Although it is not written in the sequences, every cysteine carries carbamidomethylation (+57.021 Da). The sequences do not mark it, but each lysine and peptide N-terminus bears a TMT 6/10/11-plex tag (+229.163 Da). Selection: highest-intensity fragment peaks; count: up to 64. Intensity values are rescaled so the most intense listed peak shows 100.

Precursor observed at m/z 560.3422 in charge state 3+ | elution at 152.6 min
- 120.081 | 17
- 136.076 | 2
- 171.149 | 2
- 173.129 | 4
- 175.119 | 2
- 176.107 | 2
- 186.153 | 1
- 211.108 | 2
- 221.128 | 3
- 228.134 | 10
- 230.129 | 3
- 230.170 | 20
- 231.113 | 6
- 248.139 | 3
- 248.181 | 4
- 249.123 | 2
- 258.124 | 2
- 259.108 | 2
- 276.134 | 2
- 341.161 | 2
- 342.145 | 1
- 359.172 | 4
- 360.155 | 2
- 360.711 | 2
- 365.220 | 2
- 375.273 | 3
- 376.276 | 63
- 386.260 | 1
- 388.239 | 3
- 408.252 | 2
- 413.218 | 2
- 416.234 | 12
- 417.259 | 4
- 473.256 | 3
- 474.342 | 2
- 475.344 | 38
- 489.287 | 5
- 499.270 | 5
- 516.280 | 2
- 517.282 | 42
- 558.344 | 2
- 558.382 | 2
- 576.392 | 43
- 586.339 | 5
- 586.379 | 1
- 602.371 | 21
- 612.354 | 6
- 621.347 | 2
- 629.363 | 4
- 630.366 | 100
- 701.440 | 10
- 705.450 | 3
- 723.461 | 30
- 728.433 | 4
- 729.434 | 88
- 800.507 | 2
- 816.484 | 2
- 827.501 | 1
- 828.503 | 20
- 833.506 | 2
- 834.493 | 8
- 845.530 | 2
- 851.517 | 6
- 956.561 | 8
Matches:
#1 GQ[Deamidated]TLVVQFTVK [secure]
Modifications: deamidation on Q2
Calculated mass: 1678.0071 Da
Error: -1.4 ppm
Bond coverage: 9 of 10
Taxon: Homo sapiens
Annotated peaks:
* 120.08 = F immonium
* 221.13 = internal FT-CO
* 228.13 = internal VQ
* 230.17 = cleaved tag
* 231.11 = internal FT-H2O
* 248.14 = internal QF-CO
* 249.12 = internal FT
* 276.13 = internal QF
* 376.28 = y1+
* 388.24 = a2+
* 416.23 = b2+
* 417.26 = y5-H2O++
* 475.34 = y2+
* 489.29 = a3+
* 499.27 = b3-H2O+
* 517.28 = b3+
* 558.38 = y3-H2O+
* 576.39 = y3+
* 602.37 = a4+
* 612.35 = b4-H2O+
* 630.37 = b4+
* 701.44 = a5+
* 705.45 = y4-H2O+
* 723.46 = y4+
* 729.43 = b5+
* 800.51 = a6+
* 828.50 = b6+
* 833.51 = y5-H2O+
* 834.49 = y5-NH3+
* 851.52 = y5+
* 956.56 = b7+

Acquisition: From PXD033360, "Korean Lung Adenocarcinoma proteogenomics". The sample analysed here came from Homo sapiens. Sample conditions: material: lung tissue; clinical group: never-smoker lung adenocarcinoma without EGFR or ALK alteration; extract: tryptic peptides, high-pH reversed-phase fraction, global proteome; fraction: 10. Proteolysis was carried out with trypsin. Instrument used: Q Exactive. Fragmentation used: HCD.